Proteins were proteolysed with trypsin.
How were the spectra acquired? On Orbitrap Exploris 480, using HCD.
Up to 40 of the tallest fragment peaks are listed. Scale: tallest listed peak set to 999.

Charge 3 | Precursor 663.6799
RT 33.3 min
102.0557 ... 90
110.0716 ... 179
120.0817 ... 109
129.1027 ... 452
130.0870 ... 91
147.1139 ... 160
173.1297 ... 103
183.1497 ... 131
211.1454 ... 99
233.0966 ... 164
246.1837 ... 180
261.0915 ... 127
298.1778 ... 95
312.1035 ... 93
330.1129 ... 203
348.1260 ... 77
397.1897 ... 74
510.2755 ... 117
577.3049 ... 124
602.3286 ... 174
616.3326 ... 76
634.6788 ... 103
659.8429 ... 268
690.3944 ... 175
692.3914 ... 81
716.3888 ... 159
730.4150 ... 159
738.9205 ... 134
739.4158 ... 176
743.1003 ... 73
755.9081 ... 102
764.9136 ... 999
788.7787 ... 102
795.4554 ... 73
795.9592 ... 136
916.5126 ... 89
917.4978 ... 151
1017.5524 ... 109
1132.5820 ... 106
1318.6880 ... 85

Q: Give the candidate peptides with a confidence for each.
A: EMSIPLSVDTWKAEVAGR (0.99)

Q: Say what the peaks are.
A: 102.0557 a1 | 183.1497 IP-CO internal | 211.1454 IP internal | 233.0966 a2 | 261.0915 b2 | 298.1778 SIP internal | 330.1129 b3-H2O | 348.1260 b3 | 602.3286 y6 | 616.3326 y11²⁺ | 659.8429 y12²⁺ | 716.3888 y13²⁺ | 730.4150 y7 | 755.9081 y14-H2O²⁺ | 764.9136 y14²⁺ | 916.5126 y8 | 1017.5524 y9 | 1132.5820 y10 | 1318.6880 y12

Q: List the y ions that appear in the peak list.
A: y6, y7, y8, y9, y10, y11, y12, y13 and y14.

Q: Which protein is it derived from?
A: Dihydropteroate synthase (DEACI_0549, A0A8S0Y1S9), residues 214 to 231.

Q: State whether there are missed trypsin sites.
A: The peptide has 1, after K12.